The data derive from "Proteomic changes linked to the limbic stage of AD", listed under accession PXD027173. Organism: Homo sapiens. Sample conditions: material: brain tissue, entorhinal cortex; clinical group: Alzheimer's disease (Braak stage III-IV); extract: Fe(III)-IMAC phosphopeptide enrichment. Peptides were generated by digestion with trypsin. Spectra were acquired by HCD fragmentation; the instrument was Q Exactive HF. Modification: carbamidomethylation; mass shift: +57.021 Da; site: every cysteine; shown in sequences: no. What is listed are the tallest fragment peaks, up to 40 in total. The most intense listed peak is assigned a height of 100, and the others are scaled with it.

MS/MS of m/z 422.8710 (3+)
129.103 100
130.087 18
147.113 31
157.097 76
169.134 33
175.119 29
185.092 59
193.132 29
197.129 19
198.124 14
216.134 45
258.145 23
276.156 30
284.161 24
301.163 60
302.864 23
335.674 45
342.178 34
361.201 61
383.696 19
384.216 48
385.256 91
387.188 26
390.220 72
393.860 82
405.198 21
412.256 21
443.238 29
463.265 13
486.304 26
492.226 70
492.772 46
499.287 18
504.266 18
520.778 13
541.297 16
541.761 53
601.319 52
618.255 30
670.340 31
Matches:
#1 SPVSKS(+79.97)PVEEK (confident, 98%)
Mods: phosphorylation on S6 | Theoretical neutral mass: 1265.5904 Da | Cleavages seen: 9 of 10 | Protein match: Neurofilament medium polypeptide (NEFM, P07197) | Position in protein: 667-677 | Precursor neutral mass: 1265.591 Da | Residues the ladder does not order: S4-K5
Peak annotations: {"129.103": "y1-H2O", "130.087": "y1-NH3", "147.113": "y1", "157.097": "a2", "169.134": "internal PV-CO", "185.092": "b2", "197.129": "internal PV", "198.124": "internal SK-H2O", "216.134": "internal SK", "258.145": "y2-H2O", "276.156": "y2", "284.161": "b3", "301.163": "y5 2+", "335.674": "y6-H3PO4 2+", "387.188": "y3-H2O", "393.860": "y10 3+", "405.198": "y3", "412.256": "internal PVSK", "443.238": "y8-H3PO4 2+", "492.226": "y8 2+", "492.772": "y9-H3PO4 2+", "499.287": "b5", "504.266": "y4", "541.297": "y10-H3PO4 2+", "541.761": "y9 2+", "601.319": "y5", "670.340": "y6-H3PO4"}